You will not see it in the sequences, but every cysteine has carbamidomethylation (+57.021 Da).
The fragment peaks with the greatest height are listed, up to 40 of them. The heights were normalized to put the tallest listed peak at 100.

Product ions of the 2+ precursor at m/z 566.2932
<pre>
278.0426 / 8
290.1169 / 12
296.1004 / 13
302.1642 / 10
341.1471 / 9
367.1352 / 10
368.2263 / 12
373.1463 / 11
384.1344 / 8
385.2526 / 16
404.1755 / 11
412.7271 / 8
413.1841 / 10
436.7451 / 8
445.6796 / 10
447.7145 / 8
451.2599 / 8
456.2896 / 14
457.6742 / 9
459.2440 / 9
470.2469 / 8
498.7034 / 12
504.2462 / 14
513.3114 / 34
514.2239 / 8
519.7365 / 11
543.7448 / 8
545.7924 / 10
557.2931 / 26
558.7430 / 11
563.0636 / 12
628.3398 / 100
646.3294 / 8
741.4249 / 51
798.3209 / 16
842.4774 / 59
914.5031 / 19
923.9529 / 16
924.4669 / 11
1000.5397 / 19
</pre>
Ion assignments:
385.25,y3
456.29,y4
513.31,y5
628.34,y6
741.42,y7
842.48,y8
1000.54,y10
290.12,b3
504.25,b5
368.23,y3-NH3
412.73,y8-H2O^2+
557.29,prec-H2O^2+
341.15,int. DGAP
Top hit: MSATLDGAPIR
Estimated confidence: 0.99
Close rivals: none
PTMs: none; Formula: C47H82N14O16S; Calculated monoisotopic mass: 1130.5754 Da; Mass error: -3.1 ppm; Cleavages seen: 7 of 10; Protein: Two-component response regulator (CCNA_01362, A0A0H3C740); Neutral mass: 1130.572 Da

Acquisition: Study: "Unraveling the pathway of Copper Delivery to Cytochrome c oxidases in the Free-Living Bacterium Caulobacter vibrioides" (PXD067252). Taxon: Caulobacter vibrioides NA1000. Experimental condition: strain: NA1000; material: whole cells. The proteins underwent trypsin digestion. Tandem mass spectra were obtained on timsTOF Pro.